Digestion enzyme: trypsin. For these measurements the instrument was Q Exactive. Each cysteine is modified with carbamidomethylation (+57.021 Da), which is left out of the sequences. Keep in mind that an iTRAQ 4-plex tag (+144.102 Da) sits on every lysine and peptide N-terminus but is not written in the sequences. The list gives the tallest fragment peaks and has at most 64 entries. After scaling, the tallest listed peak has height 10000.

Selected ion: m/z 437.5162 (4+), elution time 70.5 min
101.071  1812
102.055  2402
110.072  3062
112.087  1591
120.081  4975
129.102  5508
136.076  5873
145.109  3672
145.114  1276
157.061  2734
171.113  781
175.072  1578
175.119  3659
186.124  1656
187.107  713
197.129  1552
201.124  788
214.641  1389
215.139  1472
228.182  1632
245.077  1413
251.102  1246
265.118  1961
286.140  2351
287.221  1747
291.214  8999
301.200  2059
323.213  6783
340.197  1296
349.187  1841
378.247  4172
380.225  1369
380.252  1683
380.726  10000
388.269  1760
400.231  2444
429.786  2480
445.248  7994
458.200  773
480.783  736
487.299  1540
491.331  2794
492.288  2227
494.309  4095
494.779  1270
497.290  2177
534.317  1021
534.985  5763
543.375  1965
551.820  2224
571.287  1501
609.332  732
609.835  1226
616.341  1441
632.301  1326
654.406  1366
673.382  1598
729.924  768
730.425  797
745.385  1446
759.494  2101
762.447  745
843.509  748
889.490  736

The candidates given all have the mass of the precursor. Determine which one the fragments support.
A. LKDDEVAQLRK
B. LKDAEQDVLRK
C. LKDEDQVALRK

A, peptide LKDDEVAQLRK. Per candidate, the matched b and y ions number 13 for A, 5 for B and 9 for C.

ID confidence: confident, 99%
Annotated peaks:
mz,ion
291.214,y1
759.494,y5
380.252,y5++
429.786,y6++
494.309,y7++
551.820,y8++
609.332,y9++
497.290,y10+++
323.213,b3++
380.726,b4++
889.490,b5
445.248,b5++
494.779,b6++
543.375,y3-NH3
632.301,int KDDE
101.071,immonium Q
102.055,immonium E
112.087,immonium R-NH3
145.109,intact tag